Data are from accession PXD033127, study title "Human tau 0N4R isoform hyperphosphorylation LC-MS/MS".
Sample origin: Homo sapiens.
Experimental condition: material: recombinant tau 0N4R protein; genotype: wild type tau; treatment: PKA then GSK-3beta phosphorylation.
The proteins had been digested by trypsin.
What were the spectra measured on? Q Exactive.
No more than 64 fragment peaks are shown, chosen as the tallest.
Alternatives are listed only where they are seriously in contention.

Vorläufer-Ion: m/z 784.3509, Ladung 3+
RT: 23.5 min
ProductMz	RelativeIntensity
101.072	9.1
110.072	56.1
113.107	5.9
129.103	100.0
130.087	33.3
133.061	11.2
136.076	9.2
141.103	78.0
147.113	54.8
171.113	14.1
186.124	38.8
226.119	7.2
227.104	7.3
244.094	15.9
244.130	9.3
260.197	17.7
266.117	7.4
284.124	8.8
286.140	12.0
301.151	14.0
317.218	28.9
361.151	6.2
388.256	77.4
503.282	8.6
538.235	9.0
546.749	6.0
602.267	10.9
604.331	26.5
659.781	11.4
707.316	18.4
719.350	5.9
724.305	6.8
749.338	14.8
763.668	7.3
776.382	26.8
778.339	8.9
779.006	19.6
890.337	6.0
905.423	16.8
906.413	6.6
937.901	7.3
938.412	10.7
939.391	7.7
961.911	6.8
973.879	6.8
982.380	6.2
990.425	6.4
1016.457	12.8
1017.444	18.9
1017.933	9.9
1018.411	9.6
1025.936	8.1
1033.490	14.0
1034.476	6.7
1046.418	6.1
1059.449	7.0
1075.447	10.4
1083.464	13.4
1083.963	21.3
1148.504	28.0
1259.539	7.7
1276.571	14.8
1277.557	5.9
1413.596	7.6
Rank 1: (+57.02)-KDQGGYTMHQDQEGDTDAGLK
Conf.: 0.45
Runners-up: K(+57.02)DQGGYTMHQDQEGDTDAGLK, probability 0.20
Observed mass: 2350.031 Da
Peak labels for the first candidate:
- imm(Q), 101.072
- imm(H), 110.072
- y1-H2O, 129.103
- y1-NH3, 130.087
- imm(Y), 136.076
- y1, 147.113
- GL internal, 171.113
- b1, 186.124
- DQ internal, 244.094
- y2, 260.197
- b2-NH3, 284.124
- b2, 301.151
- y3, 317.218
- y4, 388.256
- y5, 503.282
- b9^2, 538.235
- b10^2, 602.267
- y6, 604.331
- b11^2, 659.781
- y13^2, 707.316
- y7, 719.350
- y8, 776.382
- prec-H2O^3, 778.339
- y9, 905.423
- b8, 938.412
- y18^2, 961.911
- b17-NH3^2, 973.879
- b17^2, 982.380
- y10-NH3, 1016.457
- y19-NH3^2, 1017.444
- y19^2, 1025.936
- y10, 1033.490
- b19^2, 1046.418
- b9, 1075.447
- y20^2, 1083.464
- y20^2 iso1, 1083.963
- y11, 1148.504
- y12-NH3, 1259.539
- y12, 1276.571